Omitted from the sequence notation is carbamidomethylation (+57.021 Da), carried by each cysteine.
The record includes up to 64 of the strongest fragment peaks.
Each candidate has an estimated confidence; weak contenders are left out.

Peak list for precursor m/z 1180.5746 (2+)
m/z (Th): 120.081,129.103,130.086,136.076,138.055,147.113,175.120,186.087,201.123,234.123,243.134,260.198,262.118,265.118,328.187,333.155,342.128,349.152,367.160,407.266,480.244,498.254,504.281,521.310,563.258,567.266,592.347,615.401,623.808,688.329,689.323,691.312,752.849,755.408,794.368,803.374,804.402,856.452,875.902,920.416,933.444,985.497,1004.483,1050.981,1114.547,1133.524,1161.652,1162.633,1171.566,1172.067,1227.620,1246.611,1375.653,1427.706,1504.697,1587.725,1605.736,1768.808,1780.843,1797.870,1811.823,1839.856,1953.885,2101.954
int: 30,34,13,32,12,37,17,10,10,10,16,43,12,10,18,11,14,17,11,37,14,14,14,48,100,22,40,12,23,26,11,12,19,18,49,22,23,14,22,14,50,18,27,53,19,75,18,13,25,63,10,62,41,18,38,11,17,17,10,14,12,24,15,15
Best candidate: RYQDQLEAEIEETYANFIK
Match probability: 0.99
Mods: none
Formula: C105H158N26O36
Monoisotopic mass: 2359.1332 Da
Matched intensity: 87%
Bond coverage: 15 of 18
Protein match: Atlastin-2 (ATL2, Q8NHH9)
Position in protein: 443-461
Protein's organism: Homo sapiens
Residues the ladder does not order: R1-D4
Peak labels:
b4+: 563.258
b9+: 1133.524
precursor-NH3++: 1172.067
b10+: 1246.611
b17++: 1050.981
b7+: 933.444
b13-H2O++: 794.368
y4+: 521.310
y2+: 260.198
b11+: 1375.653
y5+: 592.347
b12+: 1504.697
y1+: 147.113
y3+: 407.266
y1-H2O+: 129.103
immonium Y: 136.076
immonium F: 120.081
b8+: 1004.483
b11++: 688.329
precursor-H2O++: 1171.566
b15+: 1839.856
b10++: 623.808
b6+: 804.402
b13++: 803.374
b9++: 567.266
b14-H2O++: 875.902
y9+: 1114.547
b12++: 752.849
y6+: 755.408
y12+: 1427.706
y8+: 985.497
b13+: 1605.736
YAN internal: 349.152
b14+: 1768.808
LE internal: 243.134
b16+: 1953.885
y4-NH3+: 504.281
b15++: 920.416
y7+: 856.452
y1-NH3+: 130.086
NF internal: 262.118
b5+: 691.312
ANF internal: 333.155
b13-H2O+: 1587.725
NF-CO internal: 234.123
TY internal: 265.118
AN internal: 186.087
y10+: 1227.620

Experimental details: The sample is from Homo sapiens. Recorded for this sample: material: bladder tissue; method: LC-MS/MS, Q Exactive HF. The proteins were cleaved with trypsin. The peptide ions were fragmented by HCD.